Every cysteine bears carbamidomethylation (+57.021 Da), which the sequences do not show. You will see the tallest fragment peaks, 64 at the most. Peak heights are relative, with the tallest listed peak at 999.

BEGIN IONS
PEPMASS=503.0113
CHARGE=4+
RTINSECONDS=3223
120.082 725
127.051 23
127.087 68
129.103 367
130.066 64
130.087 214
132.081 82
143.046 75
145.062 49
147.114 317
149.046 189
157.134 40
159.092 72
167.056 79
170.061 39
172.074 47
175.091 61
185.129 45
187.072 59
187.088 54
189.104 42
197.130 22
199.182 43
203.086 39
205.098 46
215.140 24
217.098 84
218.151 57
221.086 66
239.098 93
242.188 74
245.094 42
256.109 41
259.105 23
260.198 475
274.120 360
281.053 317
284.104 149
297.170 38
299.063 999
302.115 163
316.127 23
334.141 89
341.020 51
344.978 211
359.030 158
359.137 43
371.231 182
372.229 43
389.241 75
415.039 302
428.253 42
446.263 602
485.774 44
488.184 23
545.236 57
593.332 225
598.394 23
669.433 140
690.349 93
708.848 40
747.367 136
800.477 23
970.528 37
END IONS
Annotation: y1 +K = 147.114; y2 +I = 260.198; y3 +E = 389.241; y4 +G = 446.263; y5 +F = 593.332; y5++ = 297.170; b2 +DW = 302.115; b4 +KD = 545.236; b8++ = 485.774; b13++ = 708.848; y1-H2O = 129.103; y1-NH3 = 130.087; y2-H2O = 242.188; y3-H2O = 371.231; y4-H2O = 428.253; y6-NH3 = 690.349; y7-NH3 = 747.367; b2-H2O = 284.104; a2 = 274.120; internal GS-H2O = 127.051; internal GS = 145.062; internal LA-CO = 157.134; internal GN = 172.074; internal AM-CO = 175.091; internal LA = 185.129; internal GE = 187.072; internal AM = 203.086; internal FG = 205.098; internal SGN = 259.105; internal GSGN = 316.127; internal FGE = 334.141; Imm-F = 120.082; Imm-W = 159.092
Shortlist:
1. DWKDKLLAMGSGNFGEIK, 0.90
Mods: none
Chemical formula: C90H141N23O27S
Error: +3.6 ppm
Intensity explained: 59%
From protein: Transcription factor SOX-5 (SOX5, P35711)
Protein positions: 172-189
Protein's organism: Homo sapiens
Order not fixed by the main ion series: D1-W2, K3-D4, K5-A8, M9-N13

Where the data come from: Organism(s): Homo sapiens. Proteolytic enzyme: trypsin. Which fragmentation method? HCD.